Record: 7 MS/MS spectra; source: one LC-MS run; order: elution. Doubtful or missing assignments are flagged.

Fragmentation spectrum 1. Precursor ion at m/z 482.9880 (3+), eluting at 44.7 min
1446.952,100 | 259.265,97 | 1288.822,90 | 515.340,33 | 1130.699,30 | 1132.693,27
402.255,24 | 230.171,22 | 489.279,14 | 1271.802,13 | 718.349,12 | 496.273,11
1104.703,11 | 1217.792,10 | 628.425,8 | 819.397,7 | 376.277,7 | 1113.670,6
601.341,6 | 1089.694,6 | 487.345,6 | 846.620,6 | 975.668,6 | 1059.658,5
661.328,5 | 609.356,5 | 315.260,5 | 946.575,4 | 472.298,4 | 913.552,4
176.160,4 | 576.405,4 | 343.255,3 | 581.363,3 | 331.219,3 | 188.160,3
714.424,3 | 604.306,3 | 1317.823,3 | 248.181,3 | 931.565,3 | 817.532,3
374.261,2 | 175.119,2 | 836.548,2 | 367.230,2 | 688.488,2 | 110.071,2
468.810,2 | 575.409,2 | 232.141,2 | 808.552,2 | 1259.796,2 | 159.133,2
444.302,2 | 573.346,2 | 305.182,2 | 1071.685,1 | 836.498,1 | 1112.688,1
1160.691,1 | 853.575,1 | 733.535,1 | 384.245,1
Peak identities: no assignments
Best match: not identified
Some peaks fit a peptide that may have been co-isolated: [TMT6plex]-TAIITGGDSGIGR (3+), giving y1+ = 175.119, y2+ = 232.141, b2+ = 402.255, y5+ = 489.279, b3+ = 515.340, y6+ = 604.306, b4+ = 628.425, y7+ = 661.328, y8+ = 718.349, y9+ = 819.397

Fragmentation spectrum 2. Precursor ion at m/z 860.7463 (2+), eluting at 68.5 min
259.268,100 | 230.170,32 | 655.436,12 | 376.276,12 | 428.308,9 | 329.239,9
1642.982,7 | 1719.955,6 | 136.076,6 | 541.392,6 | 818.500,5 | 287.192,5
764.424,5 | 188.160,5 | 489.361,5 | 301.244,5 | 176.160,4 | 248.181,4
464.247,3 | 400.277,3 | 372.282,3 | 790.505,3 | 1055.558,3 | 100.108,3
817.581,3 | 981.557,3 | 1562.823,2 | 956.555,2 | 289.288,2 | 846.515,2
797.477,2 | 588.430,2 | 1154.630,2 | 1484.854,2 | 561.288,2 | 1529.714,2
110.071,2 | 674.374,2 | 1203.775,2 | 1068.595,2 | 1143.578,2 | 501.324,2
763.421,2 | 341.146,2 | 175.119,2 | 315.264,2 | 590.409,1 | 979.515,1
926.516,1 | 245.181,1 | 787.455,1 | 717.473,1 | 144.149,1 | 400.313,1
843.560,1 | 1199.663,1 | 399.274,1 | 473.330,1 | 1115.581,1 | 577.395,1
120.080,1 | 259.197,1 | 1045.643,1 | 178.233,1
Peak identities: no assignments
Best match: none found

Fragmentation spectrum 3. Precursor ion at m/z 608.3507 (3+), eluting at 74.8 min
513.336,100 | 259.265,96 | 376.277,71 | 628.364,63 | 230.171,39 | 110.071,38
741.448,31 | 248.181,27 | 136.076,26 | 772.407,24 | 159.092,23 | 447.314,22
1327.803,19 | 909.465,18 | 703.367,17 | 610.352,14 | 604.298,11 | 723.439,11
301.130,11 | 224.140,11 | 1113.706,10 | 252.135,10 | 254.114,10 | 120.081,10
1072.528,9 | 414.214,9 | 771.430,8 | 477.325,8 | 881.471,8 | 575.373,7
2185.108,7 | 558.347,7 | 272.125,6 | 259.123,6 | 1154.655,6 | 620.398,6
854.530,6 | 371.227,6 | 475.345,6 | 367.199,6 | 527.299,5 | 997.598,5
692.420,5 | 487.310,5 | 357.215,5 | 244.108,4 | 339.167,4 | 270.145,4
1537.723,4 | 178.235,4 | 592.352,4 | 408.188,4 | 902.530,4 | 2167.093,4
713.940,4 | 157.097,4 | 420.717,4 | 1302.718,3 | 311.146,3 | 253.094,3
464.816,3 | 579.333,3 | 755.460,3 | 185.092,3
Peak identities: no assignments
Best match: not identified

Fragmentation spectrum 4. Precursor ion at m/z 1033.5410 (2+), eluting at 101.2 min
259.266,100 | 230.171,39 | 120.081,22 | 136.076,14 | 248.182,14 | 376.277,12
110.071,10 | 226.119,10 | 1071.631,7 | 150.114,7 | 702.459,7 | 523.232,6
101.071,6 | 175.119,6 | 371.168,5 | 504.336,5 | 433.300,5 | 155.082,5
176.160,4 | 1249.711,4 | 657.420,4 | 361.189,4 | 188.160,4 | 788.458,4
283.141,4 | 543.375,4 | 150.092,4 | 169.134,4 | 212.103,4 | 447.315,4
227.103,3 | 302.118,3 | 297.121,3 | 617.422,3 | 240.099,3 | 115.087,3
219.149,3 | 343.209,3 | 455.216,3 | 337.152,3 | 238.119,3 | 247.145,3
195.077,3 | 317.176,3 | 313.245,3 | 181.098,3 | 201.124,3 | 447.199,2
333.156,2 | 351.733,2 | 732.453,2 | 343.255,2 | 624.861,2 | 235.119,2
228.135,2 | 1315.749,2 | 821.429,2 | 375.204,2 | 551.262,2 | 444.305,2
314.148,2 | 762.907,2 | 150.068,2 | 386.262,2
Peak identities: no assignments
Best match: unassigned

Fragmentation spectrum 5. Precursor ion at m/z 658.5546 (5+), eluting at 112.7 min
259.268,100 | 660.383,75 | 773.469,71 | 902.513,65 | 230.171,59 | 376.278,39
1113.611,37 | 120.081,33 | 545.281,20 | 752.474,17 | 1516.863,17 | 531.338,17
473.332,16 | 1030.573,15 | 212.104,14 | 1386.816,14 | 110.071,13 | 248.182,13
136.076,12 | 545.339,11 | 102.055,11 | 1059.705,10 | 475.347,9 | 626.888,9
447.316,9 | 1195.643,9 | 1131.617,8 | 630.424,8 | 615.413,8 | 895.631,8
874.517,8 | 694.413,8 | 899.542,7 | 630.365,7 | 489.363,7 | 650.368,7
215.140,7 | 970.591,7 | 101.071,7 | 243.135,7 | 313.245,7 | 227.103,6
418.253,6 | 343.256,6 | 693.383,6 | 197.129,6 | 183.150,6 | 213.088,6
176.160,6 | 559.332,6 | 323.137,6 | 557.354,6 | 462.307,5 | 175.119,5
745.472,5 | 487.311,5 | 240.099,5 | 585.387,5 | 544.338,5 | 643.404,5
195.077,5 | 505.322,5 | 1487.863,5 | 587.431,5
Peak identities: y1+ = 376.278, b2+ = 418.253, b3+ = 531.338, b4+ = 660.383, b5+ = 773.469, b6+ = 902.513, b7+ = 1030.573, b8+ = 1131.617, b8-H2O+ = 1113.611, a5+ = 745.472, a6+ = 874.517, imm Q = 101.071, imm E = 102.055, imm F = 120.081, imm Y = 136.076, intact tag = 230.171
Best match: [TMT6plex]-STIELEQTIAILDEAMTYTGELGGFK[TMT6plex]
Confidence in the match: 0.90

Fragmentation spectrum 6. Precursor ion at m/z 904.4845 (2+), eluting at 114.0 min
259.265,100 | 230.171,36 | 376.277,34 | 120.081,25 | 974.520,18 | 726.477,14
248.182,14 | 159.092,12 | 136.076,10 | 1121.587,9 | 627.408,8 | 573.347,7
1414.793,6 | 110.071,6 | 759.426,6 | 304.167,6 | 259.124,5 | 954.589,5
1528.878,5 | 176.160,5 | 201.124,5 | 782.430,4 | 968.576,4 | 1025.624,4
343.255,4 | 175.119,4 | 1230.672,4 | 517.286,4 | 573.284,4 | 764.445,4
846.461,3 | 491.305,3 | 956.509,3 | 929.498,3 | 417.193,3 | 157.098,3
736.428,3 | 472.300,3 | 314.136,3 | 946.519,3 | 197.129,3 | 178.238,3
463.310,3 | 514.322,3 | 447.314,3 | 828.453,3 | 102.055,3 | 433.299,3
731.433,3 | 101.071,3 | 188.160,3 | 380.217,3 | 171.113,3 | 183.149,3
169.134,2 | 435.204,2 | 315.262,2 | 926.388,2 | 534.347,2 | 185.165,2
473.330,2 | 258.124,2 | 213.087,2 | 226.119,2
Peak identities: b1+ = 343.255, b2+ = 472.300, b3+ = 573.347, b4+ = 759.426, b5+ = 846.461, b6+ = 974.520, b7+ = 1121.587, b5-H2O+ = 828.453, b6-H2O+ = 956.509, a1+ = 315.262, a4+ = 731.433, a6+ = 946.519, imm Q = 101.071, imm E = 102.055, imm F = 120.081, imm W = 159.092, intact tag = 230.171
Best match: [TMT6plex]-LETWSQFVVDILE
Confidence in the match: 0.75

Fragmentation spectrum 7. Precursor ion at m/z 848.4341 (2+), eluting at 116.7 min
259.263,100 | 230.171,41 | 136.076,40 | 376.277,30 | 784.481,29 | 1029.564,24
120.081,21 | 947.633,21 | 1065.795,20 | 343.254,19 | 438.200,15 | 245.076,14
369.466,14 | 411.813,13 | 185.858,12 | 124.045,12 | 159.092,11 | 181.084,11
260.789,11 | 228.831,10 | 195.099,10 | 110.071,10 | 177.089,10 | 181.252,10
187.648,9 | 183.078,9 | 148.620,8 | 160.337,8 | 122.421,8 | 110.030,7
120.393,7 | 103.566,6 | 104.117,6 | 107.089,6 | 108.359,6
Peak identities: no assignments
Best match: not identified

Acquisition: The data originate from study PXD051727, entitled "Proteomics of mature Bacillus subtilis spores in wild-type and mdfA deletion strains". The sample material stems from Bacillus subtilis PY79. Sample details: strain: PY79; material: mature spores; extract: high pH reversed-phase peptide fraction; fraction: 5. For digestion, trypsin was used. The peptides were measured on Orbitrap Fusion.